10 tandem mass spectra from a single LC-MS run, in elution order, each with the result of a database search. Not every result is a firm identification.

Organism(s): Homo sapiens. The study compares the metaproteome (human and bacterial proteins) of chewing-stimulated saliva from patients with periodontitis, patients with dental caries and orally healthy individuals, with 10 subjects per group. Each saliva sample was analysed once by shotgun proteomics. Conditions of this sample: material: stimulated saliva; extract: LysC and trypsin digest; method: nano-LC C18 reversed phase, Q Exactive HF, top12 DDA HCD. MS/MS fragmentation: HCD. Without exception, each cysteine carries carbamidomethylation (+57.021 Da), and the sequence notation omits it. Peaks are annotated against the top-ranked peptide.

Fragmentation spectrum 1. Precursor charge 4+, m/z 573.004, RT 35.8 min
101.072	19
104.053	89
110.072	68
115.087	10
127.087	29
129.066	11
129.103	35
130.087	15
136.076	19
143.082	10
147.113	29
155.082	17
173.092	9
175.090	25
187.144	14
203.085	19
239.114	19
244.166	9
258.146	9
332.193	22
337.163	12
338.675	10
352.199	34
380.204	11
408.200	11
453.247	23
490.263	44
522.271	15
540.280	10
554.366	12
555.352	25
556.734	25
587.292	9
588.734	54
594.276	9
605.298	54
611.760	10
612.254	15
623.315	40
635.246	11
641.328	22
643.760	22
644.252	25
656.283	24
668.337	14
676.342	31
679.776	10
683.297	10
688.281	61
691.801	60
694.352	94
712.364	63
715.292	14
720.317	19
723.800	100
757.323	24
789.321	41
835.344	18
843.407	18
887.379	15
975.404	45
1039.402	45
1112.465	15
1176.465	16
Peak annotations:
101.072,imm Q
104.053,imm M
110.072,imm H
115.087,int(AA-CO)
129.103,y1-H2O
130.087,y1-NH3
143.082,int(AA)
147.113,y1
155.082,int(TA-H2O)
173.092,int(TA)
175.090,int(AM-CO)
187.144,a2
203.085,int(AM)
239.114,int(HT)
258.146,y2-NH3
332.193,y3
337.163,int(AQH)
352.199,b3
408.200,int(AAQH)
453.247,b4
490.263,y5
522.271,b5-H2O
540.280,b5
556.734,y11-CH4SO 2+
588.734,y11 2+
623.315,b6-H2O
641.328,b6
643.760,y12-H2O 2+
644.252,y12-NH3 2+
656.283,y13-CH4SO 2+
688.281,y13 2+
691.801,y14-CH4SO 2+
694.352,b7-H2O
712.364,b7
715.292,y14-NH3 2+
720.317,y7
723.800,y14 2+
757.323,y15-CH4SO 2+
789.321,y15 2+
835.344,y8
843.407,b8
975.404,y10-CH4SO
1039.402,y10
1112.465,y11-CH4SO
1176.465,y11
What it could be:
#1 TLHTSTAMAAQHGM(ox)DDDGTGQK (confidence 0.99)
Modifications: oxidation on M14
Order taken from the database: T1-H3, A10-Q11, G13-M14, G18-T19, G20-Q21

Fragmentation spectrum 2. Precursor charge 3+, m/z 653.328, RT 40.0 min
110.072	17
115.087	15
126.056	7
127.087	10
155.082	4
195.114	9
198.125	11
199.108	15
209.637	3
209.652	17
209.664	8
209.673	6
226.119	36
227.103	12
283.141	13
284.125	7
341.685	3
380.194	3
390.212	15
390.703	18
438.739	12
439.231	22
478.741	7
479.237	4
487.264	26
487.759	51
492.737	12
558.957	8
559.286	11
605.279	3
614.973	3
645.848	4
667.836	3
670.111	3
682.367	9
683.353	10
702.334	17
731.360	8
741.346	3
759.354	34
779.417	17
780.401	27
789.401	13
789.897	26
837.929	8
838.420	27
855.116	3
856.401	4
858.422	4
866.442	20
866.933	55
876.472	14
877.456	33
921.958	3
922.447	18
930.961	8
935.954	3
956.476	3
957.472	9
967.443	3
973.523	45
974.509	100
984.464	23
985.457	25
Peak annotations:
110.072,imm H
127.087,int(GP-CO)
155.082,int(GP)
195.114,int(PP)
198.125,a2
226.119,b2
227.103,y2-NH3
283.141,b3
284.125,int(PQ(deam)G)
380.194,b4
390.703,y7 2+
439.231,y8 2+
487.759,y9 2+
492.737,b10 2+
559.286,y16 3+
605.279,int(PQQGGH)
683.353,y6
780.401,y7
789.897,y15 2+
838.420,y16 2+
858.422,y17-NH3 2+
866.933,y17 2+
877.456,y8
922.447,y18-NH3 2+
930.961,y18 2+
956.476,a10
967.443,b10-NH3
974.509,y9
984.464,b10
What it could be:
#1 PQGPPQQGGHPPPPQ(deam)GRPQ (confidence 0.45)
#2 PQGPPQQGGHPPPPQGRPQ(deam) (confidence 0.35)
The site of the modification is ambiguous.

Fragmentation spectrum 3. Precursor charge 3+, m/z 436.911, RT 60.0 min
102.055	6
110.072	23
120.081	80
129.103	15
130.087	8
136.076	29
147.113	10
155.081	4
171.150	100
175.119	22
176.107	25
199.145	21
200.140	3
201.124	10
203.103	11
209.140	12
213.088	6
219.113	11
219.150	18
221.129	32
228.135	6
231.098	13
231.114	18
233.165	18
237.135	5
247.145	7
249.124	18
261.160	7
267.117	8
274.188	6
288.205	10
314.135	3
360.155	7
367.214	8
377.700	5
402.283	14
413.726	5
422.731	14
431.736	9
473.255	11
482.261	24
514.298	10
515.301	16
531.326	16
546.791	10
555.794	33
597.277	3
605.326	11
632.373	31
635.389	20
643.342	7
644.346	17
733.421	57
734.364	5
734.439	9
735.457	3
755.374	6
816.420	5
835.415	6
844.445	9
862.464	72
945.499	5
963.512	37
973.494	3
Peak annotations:
102.055,imm E
120.081,imm F
129.103,y1-H2O
130.087,y1-NH3
147.113,y1
171.150,a2
199.145,b2
203.103,int(TT)
213.088,int(TE-H2O)
219.150,int(VF-CO)
221.129,int(FT-CO)
231.098,int(TE)
231.114,int(FT-H2O)
247.145,int(VF)
249.124,int(FT)
367.214,y6 2+
402.283,y3
422.731,y7-H2O 2+
431.736,y7 2+
473.255,y8-H2O 2+
482.261,y8 2+
514.298,y4-NH3
531.326,y4
546.791,y9-H2O 2+
555.794,y9 2+
605.326,y10 2+
632.373,y5
733.421,y6
862.464,y7
945.499,y8-H2O
963.512,y8
What it could be:
#1 VVFTETTEVRK (confidence 0.99)
Modifications: none
Order taken from the database: V9-R10

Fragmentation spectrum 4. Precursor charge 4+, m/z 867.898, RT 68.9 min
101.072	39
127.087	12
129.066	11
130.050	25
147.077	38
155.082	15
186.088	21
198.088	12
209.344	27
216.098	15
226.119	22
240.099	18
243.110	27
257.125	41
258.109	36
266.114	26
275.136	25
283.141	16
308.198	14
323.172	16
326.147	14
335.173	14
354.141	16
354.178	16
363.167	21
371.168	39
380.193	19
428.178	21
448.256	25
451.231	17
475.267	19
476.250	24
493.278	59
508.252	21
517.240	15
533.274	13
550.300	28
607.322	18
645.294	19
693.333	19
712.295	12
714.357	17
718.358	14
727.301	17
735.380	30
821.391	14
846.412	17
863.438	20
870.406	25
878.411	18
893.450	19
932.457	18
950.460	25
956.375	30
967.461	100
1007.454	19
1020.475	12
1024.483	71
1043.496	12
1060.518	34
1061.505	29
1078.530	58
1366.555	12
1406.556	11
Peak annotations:
101.072,a1
127.087,int(GP-CO)
129.066,y1-H2O
130.050,y1-NH3
147.077,y1
155.082,int(GP)
186.088,b2
198.088,int(QS-H2O)
216.098,int(QS)
226.119,int(QP)
243.110,int(NQ)
257.125,y2-H2O
258.109,y2-NH3
266.114,b3-NH3
275.136,y2
283.141,b3
308.198,int(PPL)
323.172,int(PPQ)
354.178,int(PQQ)
363.167,b4-NH3
371.168,int(GGQQ)
380.193,b4
428.178,int(PSAGD)
451.231,int(PPQQ)
475.267,b5-H2O
476.250,b5-NH3
493.278,b5
508.252,int(PQQGP)
517.240,y5
533.274,b6-NH3
550.300,b6
607.322,b7
645.294,y6
718.358,b8-NH3
735.380,b8
846.412,b9-NH3
863.438,b9
870.406,y8
932.457,b10-H2O
967.461,y9
1007.454,y10-NH3
1024.483,y10
1060.518,b11-H2O
1061.505,b11-NH3
1078.530,b11
What it could be:
#1 QGPPLGGQQSQPSAGDGNQDDGPQQGPPQQGGQQQ (confidence 0.90)
Modifications: none
Order taken from the database: Q1-G2, S10-Q11, P12-Q25, P28-Q29, G31-Q33

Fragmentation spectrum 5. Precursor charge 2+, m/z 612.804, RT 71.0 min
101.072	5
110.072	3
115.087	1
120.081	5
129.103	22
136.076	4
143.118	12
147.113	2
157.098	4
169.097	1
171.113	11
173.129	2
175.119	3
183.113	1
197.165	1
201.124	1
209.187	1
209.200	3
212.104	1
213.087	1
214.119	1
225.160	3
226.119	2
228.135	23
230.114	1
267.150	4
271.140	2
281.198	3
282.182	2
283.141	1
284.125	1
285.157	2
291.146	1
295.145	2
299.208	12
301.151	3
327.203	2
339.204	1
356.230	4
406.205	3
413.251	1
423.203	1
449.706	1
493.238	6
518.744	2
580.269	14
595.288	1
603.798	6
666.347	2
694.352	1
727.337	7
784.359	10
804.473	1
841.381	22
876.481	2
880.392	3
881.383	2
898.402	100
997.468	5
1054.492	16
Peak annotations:
120.081,imm F
129.103,int(GV-CO)
143.118,a2
157.098,int(GV)
171.113,b2
175.119,y1
214.119,int(GVG)
228.135,b3
271.140,int(GVGG)
299.208,a4
327.203,b4
406.205,y4
449.706,y10 2+
493.238,y5
518.744,y12-H2O 2+
580.269,y6
603.798,precursor-H2O 2+
727.337,y7
784.359,y8
841.381,y9
880.392,y10-H2O
881.383,y10-NH3
898.402,y10
997.468,y11
1054.492,y12
What it could be:
#1 GLGVGGGFSSSSGR (confidence 0.99)
Modifications: none
Order taken from the database: G1-L2, S11-G13

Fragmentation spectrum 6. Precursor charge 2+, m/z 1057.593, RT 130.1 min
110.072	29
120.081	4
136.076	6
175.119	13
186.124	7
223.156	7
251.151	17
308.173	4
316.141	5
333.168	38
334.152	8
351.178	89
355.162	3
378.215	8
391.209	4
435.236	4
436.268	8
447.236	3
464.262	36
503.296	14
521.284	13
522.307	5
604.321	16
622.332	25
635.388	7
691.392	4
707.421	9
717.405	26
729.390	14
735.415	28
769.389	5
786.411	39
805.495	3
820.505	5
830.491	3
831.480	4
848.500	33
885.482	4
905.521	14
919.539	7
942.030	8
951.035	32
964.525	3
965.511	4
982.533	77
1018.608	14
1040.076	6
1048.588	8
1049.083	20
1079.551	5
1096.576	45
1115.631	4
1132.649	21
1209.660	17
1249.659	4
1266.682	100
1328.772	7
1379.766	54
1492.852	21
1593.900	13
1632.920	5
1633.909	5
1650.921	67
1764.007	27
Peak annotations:
110.072,imm H
175.119,y1
186.124,a2
223.156,int(HL-CO)
251.151,int(HL)
308.173,int(HLG)
333.168,b3-H2O
334.152,b3-NH3
351.178,b3
436.268,a4
447.236,b4-NH3
464.262,b4
503.296,y4
521.284,b5
604.321,b6-H2O
622.332,b6
707.421,a7
717.405,b7-H2O
729.390,y6
735.415,b7
769.389,y7-NH3
786.411,y7
820.505,a8
830.491,b8-H2O
831.480,b8-NH3
848.500,b8
885.482,y8
905.521,b9
942.030,y18-H2O 2+
951.035,y18 2+
964.525,y9-H2O
965.511,y9-NH3
982.533,y9
1018.608,b10
1048.588,precursor-H2O 2+
1049.083,precursor-NH3 2+
1079.551,y10-NH3
1096.576,y10
1115.631,b11-NH3
1132.649,b11
1209.660,y11
1249.659,y12-NH3
1266.682,y12
1328.772,b13
1379.766,y13
1492.852,y14
1593.900,y15
1632.920,y16-H2O
1633.909,y16-H2O isotope
1650.921,y16
1764.007,y17
What it could be:
#1 NVHLGTLIGLNPVGPESQIR (confidence 0.99)
Modifications: none
Order taken from the database: N1-V2, P15-E16, S17-I19

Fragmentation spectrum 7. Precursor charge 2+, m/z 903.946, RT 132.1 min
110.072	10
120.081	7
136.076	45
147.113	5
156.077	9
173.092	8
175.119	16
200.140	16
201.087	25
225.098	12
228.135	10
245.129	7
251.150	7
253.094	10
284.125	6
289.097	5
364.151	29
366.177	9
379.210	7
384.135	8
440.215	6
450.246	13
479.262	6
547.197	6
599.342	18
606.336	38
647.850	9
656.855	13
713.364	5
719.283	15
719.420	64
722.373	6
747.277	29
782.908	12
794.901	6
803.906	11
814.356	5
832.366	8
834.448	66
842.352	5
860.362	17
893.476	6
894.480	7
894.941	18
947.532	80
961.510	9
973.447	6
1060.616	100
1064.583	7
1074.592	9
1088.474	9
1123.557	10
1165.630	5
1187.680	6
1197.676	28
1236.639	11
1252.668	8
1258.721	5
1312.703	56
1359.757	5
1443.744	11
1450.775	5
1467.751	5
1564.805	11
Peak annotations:
110.072,imm H
120.081,imm F
136.076,imm Y
173.092,a2
175.119,y1
201.087,b2
225.098,int(N(deam)H-CO)
228.135,int(GVA)
251.150,int(HL)
253.094,int(N(deam)H)
364.151,b3
366.177,int(N(deam)HL)
379.210,y3
384.135,int(MN(deam)H)
450.246,y4
479.262,int(N(deam)HLI)
547.197,int(YMN(deam)H)
599.342,y11 2+
606.336,y6
647.850,y12-H2O 2+
656.855,y12 2+
713.364,y13-H2O 2+
719.283,a6
719.420,y7
722.373,y13 2+
747.277,b6
794.901,y14-H2O 2+
803.906,y14 2+
832.366,a7
834.448,y8
842.352,b7-H2O
860.362,b7
894.941,precursor-H2O 2+
947.532,y9
973.447,b8
1060.616,y10
1088.474,b9
1197.676,y11
1312.703,y12
1443.744,y13
What it could be:
#1 AEYMN(deam)HLIDIGVAGFR (confidence 0.99)
Modifications: deamidation on N5
Order taken from the database: A1-E2, G11-V12, G14-F15

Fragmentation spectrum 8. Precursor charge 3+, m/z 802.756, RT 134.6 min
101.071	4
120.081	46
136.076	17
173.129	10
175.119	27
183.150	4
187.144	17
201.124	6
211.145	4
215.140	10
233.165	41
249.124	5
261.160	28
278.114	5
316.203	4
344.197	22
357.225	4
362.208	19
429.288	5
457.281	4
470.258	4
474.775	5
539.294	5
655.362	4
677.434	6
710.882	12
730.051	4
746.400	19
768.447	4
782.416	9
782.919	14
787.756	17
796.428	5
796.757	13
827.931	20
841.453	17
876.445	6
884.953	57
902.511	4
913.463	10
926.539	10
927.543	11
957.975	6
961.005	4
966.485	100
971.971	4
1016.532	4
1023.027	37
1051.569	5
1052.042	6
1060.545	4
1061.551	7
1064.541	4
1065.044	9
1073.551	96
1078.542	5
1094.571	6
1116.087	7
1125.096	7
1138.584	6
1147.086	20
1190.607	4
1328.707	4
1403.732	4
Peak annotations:
101.071,imm Q
120.081,imm F
136.076,imm Y
175.119,y1
187.144,int(TL-CO)
215.140,int(TL)
233.165,a2
249.124,int(FT)
261.160,b2
278.114,int(YN)
344.197,b3-H2O
362.208,b3
457.281,b4-H2O
677.434,y5
710.882,y11 2+
746.400,y12 2+
796.757,precursor-H2O 3+
827.931,y13 2+
876.445,y14-NH3 2+
884.953,y14 2+
957.975,y15-NH3 2+
966.485,y15 2+
1023.027,y16 2+
1064.541,y17-H2O 2+
1065.044,y17-NH3 2+
1147.086,y18 2+
1403.732,y11-NH3
What it could be:
#1 IFTLYNYASNQREEYLLLR (confidence 0.99)
Modifications: none
Order taken from the database: S9-E14, Y15-L18

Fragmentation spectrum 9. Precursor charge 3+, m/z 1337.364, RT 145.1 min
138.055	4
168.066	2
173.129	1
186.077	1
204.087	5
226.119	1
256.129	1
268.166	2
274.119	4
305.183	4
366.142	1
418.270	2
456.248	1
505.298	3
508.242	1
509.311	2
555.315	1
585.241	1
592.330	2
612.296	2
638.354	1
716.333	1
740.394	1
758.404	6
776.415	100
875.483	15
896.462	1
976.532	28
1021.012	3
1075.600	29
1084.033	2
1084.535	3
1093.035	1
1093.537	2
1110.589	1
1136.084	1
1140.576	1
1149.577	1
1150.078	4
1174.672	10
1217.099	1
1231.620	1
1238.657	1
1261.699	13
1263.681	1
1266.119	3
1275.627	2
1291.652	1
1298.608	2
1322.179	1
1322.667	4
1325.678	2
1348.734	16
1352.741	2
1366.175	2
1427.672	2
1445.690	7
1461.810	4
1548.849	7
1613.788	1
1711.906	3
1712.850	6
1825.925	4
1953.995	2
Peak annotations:
268.166,int(PAV)
274.119,b2
305.183,y3
418.270,y4
505.298,y5
509.311,int(PAVLQ)
585.241,b6-H2O
592.330,y6
716.333,b7
758.404,y8-H2O
776.415,y8
875.483,y9
976.532,y10
1021.012,b20 2+
1075.600,y11
1084.033,b22-H2O 2+
1084.535,b22-NH3 2+
1093.035,b22 2+
1093.537,b22 2+ isotope
1140.576,b23-H2O 2+
1149.577,b23 2+
1150.078,b23 2+ isotope
1174.672,y12
1261.699,y13
1266.119,b25-NH3 2+
1298.608,b13
1322.179,b26-H2O 2+
1322.667,b26-NH3 2+
1348.734,y14
1366.175,b27-NH3 2+
1427.672,b14-H2O
1445.690,b14
1461.810,y15
1548.849,y16
1613.788,b16
1711.906,y17
1712.850,b17
1825.925,b18
1953.995,b19
What it could be:
#1 SWNSGALTSGVHTFPAVLQSSGLYSLSSVVTVPSSSLGTK at M+1 (confidence 0.90)
Modifications: none
Order taken from the database: S1-W2, N3-L7, T8-T13, P15-A16, S21-G22, P33-S34, G38-K40

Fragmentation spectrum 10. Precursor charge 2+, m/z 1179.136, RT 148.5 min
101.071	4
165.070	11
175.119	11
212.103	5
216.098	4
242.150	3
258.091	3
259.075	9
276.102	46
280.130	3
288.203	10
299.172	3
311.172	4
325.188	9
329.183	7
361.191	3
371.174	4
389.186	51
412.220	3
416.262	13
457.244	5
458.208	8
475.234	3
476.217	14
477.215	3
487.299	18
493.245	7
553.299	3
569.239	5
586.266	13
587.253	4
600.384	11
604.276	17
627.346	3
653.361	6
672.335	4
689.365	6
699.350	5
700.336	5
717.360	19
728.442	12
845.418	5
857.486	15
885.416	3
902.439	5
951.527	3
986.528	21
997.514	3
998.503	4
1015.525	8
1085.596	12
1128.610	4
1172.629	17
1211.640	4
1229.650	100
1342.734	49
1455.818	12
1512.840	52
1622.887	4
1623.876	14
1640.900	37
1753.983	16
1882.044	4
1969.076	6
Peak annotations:
101.071,imm Q
175.119,y1
212.103,b2-CH4SO
216.098,int(SQ)
242.150,int(QL)
258.091,b2-H2O
259.075,b2-NH3
276.102,b2
288.203,y2
299.172,int(IQG)
311.172,int(QLS-H2O)
325.188,b3-CH4SO
329.183,int(QLS)
361.191,a3
371.174,b3-H2O
389.186,b3
412.220,b4-CH4SO
416.262,y3
457.244,int(QLSQ)
458.208,b4-H2O
476.217,b4
487.299,y4
586.266,b5-H2O
587.253,b5-NH3
600.384,y5
604.276,b5
653.361,b6-CH4SO
689.365,a6
699.350,b6-H2O
700.336,b6-NH3
717.360,b6
728.442,y6
845.418,b7
857.486,y7
885.416,b8-NH3
902.439,b8
951.527,b9-CH4SO
986.528,y8
997.514,b9-H2O
998.503,b9-NH3
1015.525,b9
1085.596,y9
1128.610,b10
1172.629,y10
1211.640,y11-H2O
1229.650,y11
1342.734,y12
1455.818,y13
1512.840,y14
1622.887,y15-H2O
1623.876,y15-NH3
1640.900,y15
1753.983,y16
1882.044,y17
1969.076,y18
What it could be:
#1 M(ox)QLSQIQGLIGSVEEQLAQLR (confidence 0.99)
Modifications: oxidation on M1
Order taken from the database: M1-Q2